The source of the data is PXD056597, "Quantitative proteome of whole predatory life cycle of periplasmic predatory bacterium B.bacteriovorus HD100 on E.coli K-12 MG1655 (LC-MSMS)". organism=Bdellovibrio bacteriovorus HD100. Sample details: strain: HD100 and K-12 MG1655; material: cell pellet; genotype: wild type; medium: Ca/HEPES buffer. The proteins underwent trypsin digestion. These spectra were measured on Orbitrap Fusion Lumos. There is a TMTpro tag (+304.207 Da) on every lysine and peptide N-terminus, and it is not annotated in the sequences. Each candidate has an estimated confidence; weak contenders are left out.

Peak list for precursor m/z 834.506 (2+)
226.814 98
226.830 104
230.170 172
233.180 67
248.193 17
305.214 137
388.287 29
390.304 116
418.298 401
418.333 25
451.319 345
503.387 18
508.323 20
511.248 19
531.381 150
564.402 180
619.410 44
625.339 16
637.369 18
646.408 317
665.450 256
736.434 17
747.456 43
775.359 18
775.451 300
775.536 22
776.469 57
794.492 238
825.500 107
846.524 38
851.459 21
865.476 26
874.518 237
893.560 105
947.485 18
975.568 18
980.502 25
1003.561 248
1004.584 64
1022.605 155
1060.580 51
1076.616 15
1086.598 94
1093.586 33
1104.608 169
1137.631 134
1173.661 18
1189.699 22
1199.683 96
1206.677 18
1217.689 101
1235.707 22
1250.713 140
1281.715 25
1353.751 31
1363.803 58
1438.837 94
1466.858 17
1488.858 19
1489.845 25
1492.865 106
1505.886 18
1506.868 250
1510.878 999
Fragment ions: 305.214 is intact tag | 390.304 is a1 | 418.298 is b1 | 451.319 is y1 | 503.387 is a2 | 531.381 is b2 | 564.402 is y2 | 646.408 is b3 | 665.450 is y3 | 747.456 is a4 | 775.451 is b4 | 794.492 is y4 | 825.500 is p-H2O^2 | 846.524 is a5 | 874.518 is b5 | 893.560 is y5 | 975.568 is a6 | 1003.561 is b6 | 1004.584 is y6-H2O | 1022.605 is y6 | 1076.616 is a7 | 1086.598 is b7-H2O | 1104.608 is b7 | 1137.631 is y7 | 1189.699 is a8 | 1199.683 is b8-H2O | 1217.689 is b8 | 1250.713 is y8
Sequence: LLDEVETLK (confidence 0.99)
Modified residues: only the fixed ones
Formula: C63[13C]14H132N12[15N]4O23
Monoisotopic mass: 1667.0002 Da
Matched intensity: 62%
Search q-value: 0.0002
Order not shown by the fragments: none